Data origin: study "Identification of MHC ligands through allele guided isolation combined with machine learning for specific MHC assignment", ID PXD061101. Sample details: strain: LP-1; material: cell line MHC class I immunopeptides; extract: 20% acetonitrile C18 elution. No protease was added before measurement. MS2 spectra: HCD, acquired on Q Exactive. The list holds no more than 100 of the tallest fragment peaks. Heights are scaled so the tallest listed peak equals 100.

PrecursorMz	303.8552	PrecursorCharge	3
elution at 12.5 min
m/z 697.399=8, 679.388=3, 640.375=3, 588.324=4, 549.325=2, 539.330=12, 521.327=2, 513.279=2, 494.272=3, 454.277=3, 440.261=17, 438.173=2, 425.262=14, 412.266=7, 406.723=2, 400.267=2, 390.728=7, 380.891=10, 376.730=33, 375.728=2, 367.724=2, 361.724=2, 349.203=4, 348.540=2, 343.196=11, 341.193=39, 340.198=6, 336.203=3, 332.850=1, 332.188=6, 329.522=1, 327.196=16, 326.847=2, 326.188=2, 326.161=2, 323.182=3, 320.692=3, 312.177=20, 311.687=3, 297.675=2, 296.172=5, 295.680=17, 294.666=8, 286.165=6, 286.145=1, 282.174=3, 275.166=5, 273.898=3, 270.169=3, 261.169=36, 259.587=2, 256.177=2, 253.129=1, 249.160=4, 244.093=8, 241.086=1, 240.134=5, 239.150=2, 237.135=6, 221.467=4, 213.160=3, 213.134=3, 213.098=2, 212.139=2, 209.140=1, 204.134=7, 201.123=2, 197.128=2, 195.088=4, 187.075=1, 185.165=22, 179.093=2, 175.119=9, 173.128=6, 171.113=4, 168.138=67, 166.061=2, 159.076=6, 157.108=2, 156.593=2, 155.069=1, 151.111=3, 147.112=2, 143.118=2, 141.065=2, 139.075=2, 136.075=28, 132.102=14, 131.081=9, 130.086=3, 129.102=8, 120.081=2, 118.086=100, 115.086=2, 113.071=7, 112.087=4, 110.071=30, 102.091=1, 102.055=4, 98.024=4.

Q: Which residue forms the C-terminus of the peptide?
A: K, lysine.

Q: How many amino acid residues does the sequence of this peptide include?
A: Peptide length = 9 residues.

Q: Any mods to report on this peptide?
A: None.

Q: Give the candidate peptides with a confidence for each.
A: VLGTVVHGK
Estimated confidence: confident
Alternatives: n/a

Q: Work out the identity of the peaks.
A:
110.071,Imm-H
129.102,y_1-H2O
130.086,y_1-NH3
147.112,y_1
185.165,a_2
204.134,y_2
213.160,b_2
270.169,y_5^2
311.687,y_6-H2O^2
312.177,y_6-NH3^2
320.692,y_6^2
323.182,y_3-H2O
336.203,VVH internal
340.198,y_7-H2O^2
341.193,y_3
349.203,y_7^2
440.261,y_4
539.330,y_5
640.375,y_6
679.388,y_7-H2O
697.399,y_7

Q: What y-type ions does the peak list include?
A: y1, y2, y3, y4, y5, y6 and y7.

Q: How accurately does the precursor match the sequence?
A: From the calculated m/z, 303.8554, an error of -0.6 ppm follows.